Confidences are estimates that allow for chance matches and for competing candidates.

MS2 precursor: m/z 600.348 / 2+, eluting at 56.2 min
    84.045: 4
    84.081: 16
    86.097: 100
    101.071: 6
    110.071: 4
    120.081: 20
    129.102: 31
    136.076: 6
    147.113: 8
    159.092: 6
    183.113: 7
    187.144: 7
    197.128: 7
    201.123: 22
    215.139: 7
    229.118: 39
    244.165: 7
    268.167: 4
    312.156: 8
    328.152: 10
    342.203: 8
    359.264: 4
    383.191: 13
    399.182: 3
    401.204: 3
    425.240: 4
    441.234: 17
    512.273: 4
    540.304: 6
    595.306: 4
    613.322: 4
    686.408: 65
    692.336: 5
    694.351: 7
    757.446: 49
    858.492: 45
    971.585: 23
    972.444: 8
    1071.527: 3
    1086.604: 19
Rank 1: IDLTAPTEIVK (prob. 0.99)
PTMs: none | Theoretical neutral mass: 1198.6809 Da | Bonds covered: 7 of 10 | From protein: Small ribosomal subunit protein uS10 domain-containing protein (SMACR_05897, A0A8S8ZYX1) | Order not fixed by the main ion series: P6-E8, I9-V10
Labelled peaks:
ion	m/z
imm(E-H2O)	84.045
imm(K-NH3)	84.081
imm(L/I)	86.097
y1-H2O	129.102
y1	147.113
int LT-CO	187.144
int LT-H2O	197.128
a2	201.123
int LT	215.139
b2	229.118
int PTE	328.152
b3	342.203
y3	359.264
int DLTA	401.204
b4-H2O	425.240
int PTEI	441.234
int PTEIV	540.304
y6	686.408
y7	757.446
y8	858.492
y9	971.585
y10	1086.604

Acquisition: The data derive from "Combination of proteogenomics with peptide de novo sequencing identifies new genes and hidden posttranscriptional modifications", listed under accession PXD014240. Sample species: Sordaria macrospora. Protease used: trypsin.